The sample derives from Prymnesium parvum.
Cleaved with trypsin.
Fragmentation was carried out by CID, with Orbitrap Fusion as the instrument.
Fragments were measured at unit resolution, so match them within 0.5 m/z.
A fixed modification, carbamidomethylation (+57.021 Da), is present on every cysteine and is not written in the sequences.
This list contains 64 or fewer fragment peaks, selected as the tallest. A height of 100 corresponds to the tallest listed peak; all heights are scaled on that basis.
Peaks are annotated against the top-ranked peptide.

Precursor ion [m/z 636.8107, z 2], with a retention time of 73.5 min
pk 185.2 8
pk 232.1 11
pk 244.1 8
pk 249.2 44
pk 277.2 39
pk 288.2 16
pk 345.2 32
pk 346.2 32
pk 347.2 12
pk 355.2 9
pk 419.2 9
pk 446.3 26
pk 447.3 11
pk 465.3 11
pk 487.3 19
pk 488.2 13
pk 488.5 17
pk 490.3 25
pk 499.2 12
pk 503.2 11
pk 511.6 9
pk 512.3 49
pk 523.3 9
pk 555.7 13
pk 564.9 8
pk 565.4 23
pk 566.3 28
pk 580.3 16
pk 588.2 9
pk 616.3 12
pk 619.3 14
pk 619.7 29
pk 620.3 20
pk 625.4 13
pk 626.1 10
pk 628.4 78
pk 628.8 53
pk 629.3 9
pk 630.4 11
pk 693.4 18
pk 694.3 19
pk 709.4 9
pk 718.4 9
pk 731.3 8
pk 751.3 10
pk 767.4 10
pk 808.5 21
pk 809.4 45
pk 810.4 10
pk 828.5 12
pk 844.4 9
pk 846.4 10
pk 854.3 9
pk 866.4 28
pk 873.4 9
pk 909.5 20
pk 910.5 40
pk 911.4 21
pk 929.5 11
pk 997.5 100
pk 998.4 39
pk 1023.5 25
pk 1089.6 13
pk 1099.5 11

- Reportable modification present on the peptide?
  Modifications to report: none.

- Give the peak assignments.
  288.2 y2; 345.2 y3; 565.4 y5; 693.4 y6; 808.5 y7; 909.5 y8; 465.3 b4; 580.3 b5; 490.3 y4-H2O; 910.5 b8-H2O

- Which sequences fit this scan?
  YSLTDQGYGLR
Probability correct: 0.99
Also possible: -

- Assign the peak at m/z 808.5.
  For m/z 808.5, the assignment is y7: the last 7 residues (DQGYGLR), charge 1+.

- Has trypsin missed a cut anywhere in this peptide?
  None present.

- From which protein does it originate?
  Signal peptidase complex subunit 3 (AB1Y20_011820, A0AB34IK80), residues 122 to 132.